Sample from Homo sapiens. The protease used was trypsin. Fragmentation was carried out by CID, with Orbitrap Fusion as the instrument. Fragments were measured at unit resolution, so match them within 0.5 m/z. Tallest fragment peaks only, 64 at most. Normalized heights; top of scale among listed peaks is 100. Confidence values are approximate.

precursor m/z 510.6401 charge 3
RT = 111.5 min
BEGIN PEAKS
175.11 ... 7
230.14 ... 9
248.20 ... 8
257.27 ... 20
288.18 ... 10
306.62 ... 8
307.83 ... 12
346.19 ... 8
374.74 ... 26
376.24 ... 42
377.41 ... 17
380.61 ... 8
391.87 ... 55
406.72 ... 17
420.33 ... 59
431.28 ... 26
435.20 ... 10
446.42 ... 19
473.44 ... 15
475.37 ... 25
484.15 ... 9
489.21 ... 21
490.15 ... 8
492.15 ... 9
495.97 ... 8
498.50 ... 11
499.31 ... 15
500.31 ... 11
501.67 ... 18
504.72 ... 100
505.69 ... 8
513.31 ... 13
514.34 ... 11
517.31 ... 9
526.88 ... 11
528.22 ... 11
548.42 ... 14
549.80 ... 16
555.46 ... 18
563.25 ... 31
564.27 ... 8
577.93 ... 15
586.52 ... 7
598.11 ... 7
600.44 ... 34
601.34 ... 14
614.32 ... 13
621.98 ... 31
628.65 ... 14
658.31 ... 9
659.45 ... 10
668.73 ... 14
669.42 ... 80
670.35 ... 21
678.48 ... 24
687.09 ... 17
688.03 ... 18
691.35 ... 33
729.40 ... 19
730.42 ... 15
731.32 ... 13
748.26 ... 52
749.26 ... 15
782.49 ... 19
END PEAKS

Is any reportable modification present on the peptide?
Yes. What should be reported: a TMT 6/10/11-plex tag on the N-terminus and oxidation on M9.

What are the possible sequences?
(tmt)-VLLNIGQQM(ox)LR (prob. 0.99)

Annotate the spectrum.
y1 (175.11) | y2 (288.18) | y3 (435.20) | y4 (563.25) | y5 (691.35) | y5++ (346.19) | y6 (748.26) | y6++ (374.74) | y7++ (431.28) | b3 (555.46) | b4 (669.42) | b5 (782.49) | b5++ (391.87) | b6++ (420.33) | b8++ (548.42) | b9++ (621.98) | b10++ (678.48) | parent-H2O+++ (504.72) | y4 13C (564.27) | b4 13C (670.35) | y6 13C (749.26)

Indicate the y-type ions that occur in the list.
y1, y2, y3, y4, y5, y6 and y7.

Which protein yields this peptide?
High affinity cationic amino acid transporter 1 (SLC7A1, P30825), residues 5 to 15.

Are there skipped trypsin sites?
No, none.